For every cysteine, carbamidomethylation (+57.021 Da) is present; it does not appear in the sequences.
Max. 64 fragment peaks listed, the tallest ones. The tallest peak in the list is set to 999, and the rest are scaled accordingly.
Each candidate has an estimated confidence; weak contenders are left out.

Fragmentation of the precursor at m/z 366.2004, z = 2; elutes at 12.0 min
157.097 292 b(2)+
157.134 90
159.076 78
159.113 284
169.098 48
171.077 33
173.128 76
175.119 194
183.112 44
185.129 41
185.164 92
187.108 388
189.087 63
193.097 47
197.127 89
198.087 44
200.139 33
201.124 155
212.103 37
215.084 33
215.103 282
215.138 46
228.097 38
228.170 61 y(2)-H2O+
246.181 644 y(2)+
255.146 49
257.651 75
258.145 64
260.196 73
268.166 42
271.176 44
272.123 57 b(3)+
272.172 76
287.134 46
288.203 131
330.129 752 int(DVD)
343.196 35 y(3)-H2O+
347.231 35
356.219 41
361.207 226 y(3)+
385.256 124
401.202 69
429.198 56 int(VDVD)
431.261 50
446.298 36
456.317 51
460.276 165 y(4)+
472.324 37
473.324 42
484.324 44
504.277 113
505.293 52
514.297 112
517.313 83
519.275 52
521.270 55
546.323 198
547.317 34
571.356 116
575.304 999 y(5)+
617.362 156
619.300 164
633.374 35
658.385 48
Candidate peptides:
- GVDVDVK - 85%
PTMs: none
Chemical formula: C31H54N8O12
Mass error: +0.2 ppm
Bond coverage: 4 of 6
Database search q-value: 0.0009
Observed mass: 730.386 Da
Order not fixed by the main ion series: G1-V2, V6-K7

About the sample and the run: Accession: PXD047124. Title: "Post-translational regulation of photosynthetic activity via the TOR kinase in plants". Species: Nicotiana benthamiana. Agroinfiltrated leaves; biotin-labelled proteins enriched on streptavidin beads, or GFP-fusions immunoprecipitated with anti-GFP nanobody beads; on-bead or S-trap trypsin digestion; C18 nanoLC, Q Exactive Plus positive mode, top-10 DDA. The sample: material: leaf; treatment: biotin labelling; extract: streptavidin enrichment of biotinylated proteins. Protease used: trypsin. The technique used to fragment the peptides was HCD.